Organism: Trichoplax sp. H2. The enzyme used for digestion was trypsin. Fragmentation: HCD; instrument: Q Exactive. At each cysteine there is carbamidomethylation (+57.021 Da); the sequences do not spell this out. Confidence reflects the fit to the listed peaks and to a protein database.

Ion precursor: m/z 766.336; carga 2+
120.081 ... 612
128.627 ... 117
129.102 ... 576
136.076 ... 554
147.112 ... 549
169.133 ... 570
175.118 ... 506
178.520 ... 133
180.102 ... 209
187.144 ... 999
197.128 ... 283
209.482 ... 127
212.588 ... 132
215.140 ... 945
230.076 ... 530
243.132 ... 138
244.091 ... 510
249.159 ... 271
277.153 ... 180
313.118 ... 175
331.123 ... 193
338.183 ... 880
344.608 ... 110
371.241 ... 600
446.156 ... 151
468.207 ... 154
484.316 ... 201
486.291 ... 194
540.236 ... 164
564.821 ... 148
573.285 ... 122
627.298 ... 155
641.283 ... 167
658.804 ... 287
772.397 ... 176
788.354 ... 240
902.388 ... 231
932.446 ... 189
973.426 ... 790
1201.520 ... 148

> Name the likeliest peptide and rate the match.
  DNTDIANFTSDYR, probability 99%

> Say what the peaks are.
120.081 is Imm-F, 136.076 is Imm-Y, 175.118 is y1, 230.076 is b2, 313.118 is b3-H2O, 331.123 is b3, 338.183 is y2, 446.156 is b4, 540.236 is y4, 641.283 is y5, 788.354 is y6, 902.388 is y7, 973.426 is y8, 1201.520 is y10

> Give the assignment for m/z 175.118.
m/z 175.118 is y1: the last residue (R), charge 1+.

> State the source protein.
SH3 domain-containing protein (TRIADDRAFT_53065, B3RN74, Trichoplax adhaerens), residues 431 to 443.

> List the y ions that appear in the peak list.
y1, y2, y4, y5, y6, y7, y8 and y10.